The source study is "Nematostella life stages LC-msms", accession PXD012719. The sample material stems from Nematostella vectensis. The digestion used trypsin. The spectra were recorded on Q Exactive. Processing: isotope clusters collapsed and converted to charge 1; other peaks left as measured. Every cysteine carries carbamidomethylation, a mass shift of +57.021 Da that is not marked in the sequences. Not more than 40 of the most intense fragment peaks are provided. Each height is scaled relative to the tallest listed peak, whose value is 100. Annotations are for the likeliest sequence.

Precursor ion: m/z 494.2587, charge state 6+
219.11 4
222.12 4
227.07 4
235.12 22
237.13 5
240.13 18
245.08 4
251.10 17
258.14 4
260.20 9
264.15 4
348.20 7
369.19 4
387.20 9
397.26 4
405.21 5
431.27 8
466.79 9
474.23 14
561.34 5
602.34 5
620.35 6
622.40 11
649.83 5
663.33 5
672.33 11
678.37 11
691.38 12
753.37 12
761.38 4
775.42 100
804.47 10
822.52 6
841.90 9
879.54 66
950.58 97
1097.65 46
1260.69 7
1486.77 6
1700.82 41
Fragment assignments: 260.20: y2 +IK, 397.26: y3 +H, 622.40: y5 +KP, 822.52: y7 +SL, 879.54: y8 +G, 950.58: y9 +A, 1097.65: y10 +F, 1260.69: y11 +Y, 258.14: b2 +EK, 405.21: b3 +F, 672.33: b11^2, 1700.82: b14 +LED, 431.27: y8-H2O^2, 466.79: y9-H2O^2, 1486.77: y13-H2O, 240.13: b2-H2O, 387.20: b3-H2O, 474.23: b4-H2O, 663.33: b11-H2O^2, 841.90: b14-H2O^2, 219.11: int. FA, 227.07: int. ED-H2O, 235.12: int. PH, 245.08: int. ED, 348.20: int. PHI
Sequences that fit:
* EKFSVDSFKQFLEDYFAGSLKPHIK 0.90
Modified residues: none
Elemental formula: C140H206N32O39
Calculated mass: 2959.5120 Da
Backbone bonds with an ion: 11 of 24
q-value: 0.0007
From protein: Protein disulfide-isomerase (NEMVEDRAFT_v1g218982, A7SXD7)
Protein positions: 327-351
Protein's organism: Nematostella vectensis
Order not shown by the fragments: E1-K2, S4-F11, L12-D14, S19-L20, K21-P22, I24-K25